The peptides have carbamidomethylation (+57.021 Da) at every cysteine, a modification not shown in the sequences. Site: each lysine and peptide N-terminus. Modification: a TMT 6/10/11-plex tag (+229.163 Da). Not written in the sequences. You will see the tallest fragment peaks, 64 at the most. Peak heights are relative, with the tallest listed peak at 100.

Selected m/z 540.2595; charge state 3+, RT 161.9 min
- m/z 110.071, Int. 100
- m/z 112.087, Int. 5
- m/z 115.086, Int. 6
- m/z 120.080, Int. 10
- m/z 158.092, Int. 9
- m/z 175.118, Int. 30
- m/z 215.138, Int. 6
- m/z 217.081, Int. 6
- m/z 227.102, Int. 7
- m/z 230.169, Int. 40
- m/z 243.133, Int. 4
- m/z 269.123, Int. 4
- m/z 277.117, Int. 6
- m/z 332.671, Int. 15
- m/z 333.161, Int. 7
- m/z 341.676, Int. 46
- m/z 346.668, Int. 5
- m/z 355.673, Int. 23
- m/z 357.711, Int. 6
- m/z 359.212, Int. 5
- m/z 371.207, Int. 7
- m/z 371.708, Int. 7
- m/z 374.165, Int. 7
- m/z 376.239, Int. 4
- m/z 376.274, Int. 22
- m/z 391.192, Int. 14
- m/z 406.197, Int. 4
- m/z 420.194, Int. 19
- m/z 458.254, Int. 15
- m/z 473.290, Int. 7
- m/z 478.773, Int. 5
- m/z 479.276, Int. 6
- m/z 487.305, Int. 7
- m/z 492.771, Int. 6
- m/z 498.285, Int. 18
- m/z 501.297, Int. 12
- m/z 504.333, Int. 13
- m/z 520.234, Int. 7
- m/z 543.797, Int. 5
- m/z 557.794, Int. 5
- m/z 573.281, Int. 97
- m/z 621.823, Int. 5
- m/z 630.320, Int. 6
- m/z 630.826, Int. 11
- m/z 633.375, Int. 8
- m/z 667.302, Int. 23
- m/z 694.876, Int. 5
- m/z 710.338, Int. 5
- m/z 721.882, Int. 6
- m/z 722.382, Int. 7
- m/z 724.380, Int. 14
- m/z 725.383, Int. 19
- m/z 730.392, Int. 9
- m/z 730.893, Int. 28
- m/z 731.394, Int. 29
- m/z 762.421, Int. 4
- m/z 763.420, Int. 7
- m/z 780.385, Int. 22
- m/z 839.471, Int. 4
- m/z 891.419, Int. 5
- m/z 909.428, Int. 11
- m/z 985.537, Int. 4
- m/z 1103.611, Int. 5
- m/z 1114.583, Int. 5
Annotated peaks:
ion	m/z
y1 +R	175.12
y3 +SE	391.19
y4 +E	520.23
y5 +F	667.30
y6 +I	780.39
y7 +E	909.43
b3 +GGN	458.25
b4 +D	573.28
b5 +H	710.34
b5^2	355.67
b6^2 +E	420.19
y1-17	158.09
y3-17	374.17
y7-18	891.42
b5-18^2	346.67
EI-28 internal	215.14
ES internal	217.08
EI internal	243.13
FE internal	277.12
H immonium	110.07
R-17 immonium	112.09
F immonium	120.08
intact tag	230.17
Call: GGNDHEIFESER
Reliability: 99%
Alternatives: nothing close
Chemical formula: C65[13C]4H104N19[15N]O25
Calculated mass: 1617.7586 Da
Mass error: -1.2 ppm
Protein's organism: Chlamydomonas reinhardtii
Neutral mass: 1617.757 Da

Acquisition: The sample under study is from Chlamydomonas reinhardtii. Flagella proteins separated by SDS-PAGE, in-gel trypsin digestion, TMT 6-plex labelling, high-pH reversed-phase fractionation (8 fractions) or Fe-NTA phosphopeptide enrichment; nanoLC C18 on Q Exactive Plus or Orbitrap Fusion. Digestion was done with trypsin. Peptide fragmentation: HCD.